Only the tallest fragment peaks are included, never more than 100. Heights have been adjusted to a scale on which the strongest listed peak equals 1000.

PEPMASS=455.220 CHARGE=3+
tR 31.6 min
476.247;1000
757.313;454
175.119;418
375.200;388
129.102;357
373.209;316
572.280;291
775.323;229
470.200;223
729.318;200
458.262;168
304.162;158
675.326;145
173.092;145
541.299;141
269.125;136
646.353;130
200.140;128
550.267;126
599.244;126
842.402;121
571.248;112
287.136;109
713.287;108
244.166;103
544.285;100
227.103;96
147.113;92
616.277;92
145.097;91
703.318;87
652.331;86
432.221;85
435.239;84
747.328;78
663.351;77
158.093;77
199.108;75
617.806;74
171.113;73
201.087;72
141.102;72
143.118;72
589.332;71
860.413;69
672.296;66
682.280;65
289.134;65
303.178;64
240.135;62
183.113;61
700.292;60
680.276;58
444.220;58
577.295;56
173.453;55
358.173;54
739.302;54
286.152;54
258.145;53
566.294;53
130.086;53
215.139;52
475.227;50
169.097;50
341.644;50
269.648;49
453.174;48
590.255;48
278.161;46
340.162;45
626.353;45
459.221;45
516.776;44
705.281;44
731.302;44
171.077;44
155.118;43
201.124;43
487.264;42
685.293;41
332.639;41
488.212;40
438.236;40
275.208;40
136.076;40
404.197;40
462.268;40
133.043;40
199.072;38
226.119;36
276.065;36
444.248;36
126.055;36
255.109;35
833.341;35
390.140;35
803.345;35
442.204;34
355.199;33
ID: ESDRETGITAER
Conf.: secure
Alternatives: none close
Modifications: none | Chemical formula: C53H90N18O24 | Protein: Tetratricopeptide repeat protein (HMPREF0397_0968, D5RCN3) | Location: 19-30 | Peptide ends: one end was not made by the enzyme | Residues whose order the peaks leave open: S2-D3, E5-T6
Peak assignments: y4 (476.247), b7-18 (757.313), y1 (175.119), y3 (375.200), int. TGIT (373.209), b7 (775.323), b4-18 (470.200), y2 (304.162), y6 (646.353), b5-18 (599.244), y2-17 (287.136), a7 (747.328), y1-17 (158.093), y11^2 (617.806), y5 (589.332), b6-18 (700.292), int. RETG (444.220), y3-17 (358.173), y2-18 (286.152), y4-17 (459.221), y9^2 (516.776), b4 (488.212), b2-18 (199.072)

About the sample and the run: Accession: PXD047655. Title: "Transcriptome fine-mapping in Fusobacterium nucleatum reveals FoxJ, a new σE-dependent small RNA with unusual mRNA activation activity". The analysed material came from Fusobacterium nucleatum subsp. nucleatum ATCC 23726. Recorded for this sample: strain: ATCC 23726; material: cells; genome: NZ_CP028109.1. Digestion enzyme: trypsin. MS/MS on Orbitrap Fusion, fragmentation by HCD.